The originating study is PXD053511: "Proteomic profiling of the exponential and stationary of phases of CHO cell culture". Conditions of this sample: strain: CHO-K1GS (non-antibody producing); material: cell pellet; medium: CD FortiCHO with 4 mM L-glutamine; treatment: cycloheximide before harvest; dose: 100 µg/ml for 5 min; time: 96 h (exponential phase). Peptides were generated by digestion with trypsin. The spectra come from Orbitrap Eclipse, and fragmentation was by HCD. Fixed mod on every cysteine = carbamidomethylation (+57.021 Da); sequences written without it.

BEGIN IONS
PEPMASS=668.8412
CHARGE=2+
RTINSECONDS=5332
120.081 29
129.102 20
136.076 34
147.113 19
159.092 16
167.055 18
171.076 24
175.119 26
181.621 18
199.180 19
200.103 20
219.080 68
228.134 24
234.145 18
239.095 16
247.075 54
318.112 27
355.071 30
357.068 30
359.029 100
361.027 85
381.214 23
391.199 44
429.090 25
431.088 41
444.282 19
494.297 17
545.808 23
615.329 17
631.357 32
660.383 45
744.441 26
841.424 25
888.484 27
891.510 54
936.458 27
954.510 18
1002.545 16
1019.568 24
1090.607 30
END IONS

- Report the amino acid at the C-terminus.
  K (lysine).

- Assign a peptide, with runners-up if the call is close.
  #1 DMAQFIHIFSK | 99%

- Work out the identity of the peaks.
  147.113 -> y1; 234.145 -> y2; 381.214 -> y3; 494.297 -> y4; 631.357 -> y5; 744.441 -> y6; 891.510 -> y7; 1019.568 -> y8; 1090.607 -> y9; 545.808 -> y9++; 247.075 -> b2; 318.112 -> b3; 129.102 -> y1-H2O; 1002.545 -> y8-NH3; 219.080 -> a2; 120.081 -> imm. F